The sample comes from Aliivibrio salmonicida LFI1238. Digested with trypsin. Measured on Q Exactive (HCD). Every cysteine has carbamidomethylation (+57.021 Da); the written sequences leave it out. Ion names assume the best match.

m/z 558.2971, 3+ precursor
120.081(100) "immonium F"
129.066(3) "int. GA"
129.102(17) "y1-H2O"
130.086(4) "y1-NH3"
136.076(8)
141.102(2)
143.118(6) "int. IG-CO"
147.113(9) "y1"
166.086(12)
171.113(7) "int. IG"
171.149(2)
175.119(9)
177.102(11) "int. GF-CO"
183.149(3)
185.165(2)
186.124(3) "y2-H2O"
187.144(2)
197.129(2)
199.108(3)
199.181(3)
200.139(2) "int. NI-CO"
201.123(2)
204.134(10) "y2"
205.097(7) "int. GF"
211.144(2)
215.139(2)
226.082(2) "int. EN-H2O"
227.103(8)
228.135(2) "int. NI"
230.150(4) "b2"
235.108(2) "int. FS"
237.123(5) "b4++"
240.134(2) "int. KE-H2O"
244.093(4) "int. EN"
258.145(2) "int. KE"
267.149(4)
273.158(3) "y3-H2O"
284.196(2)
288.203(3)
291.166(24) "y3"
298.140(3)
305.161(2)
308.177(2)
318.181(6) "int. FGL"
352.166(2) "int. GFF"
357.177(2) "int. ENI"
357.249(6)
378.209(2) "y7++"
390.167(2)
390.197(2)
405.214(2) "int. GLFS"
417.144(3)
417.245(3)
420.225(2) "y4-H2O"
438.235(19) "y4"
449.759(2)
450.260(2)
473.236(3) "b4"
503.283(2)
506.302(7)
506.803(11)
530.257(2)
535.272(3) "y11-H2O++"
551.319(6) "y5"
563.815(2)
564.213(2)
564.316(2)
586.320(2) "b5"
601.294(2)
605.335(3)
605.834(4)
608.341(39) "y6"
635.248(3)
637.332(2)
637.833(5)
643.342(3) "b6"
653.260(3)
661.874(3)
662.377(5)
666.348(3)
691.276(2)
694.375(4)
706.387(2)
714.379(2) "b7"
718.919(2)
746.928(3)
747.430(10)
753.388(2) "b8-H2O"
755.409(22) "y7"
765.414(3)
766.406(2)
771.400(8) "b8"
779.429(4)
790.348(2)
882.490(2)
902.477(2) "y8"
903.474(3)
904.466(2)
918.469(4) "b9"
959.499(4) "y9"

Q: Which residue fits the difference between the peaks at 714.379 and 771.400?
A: Taking the difference yields 57.021, in agreement with glycine (G), residue mass 57.021.

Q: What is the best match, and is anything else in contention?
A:
1. TKENIGAGFFGLFSGK 0.99

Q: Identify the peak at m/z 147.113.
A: Assignment for m/z 147.113: y1, i.e. the last residue (K), charge 1+.

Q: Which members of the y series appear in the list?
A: y1, y2, y3, y4, y5, y6, y7, y8 and y9.

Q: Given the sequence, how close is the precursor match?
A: The mass error is +4.4 ppm, as the calculated m/z is 558.2946.

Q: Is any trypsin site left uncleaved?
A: No cut occurred after K2, so the count is 1.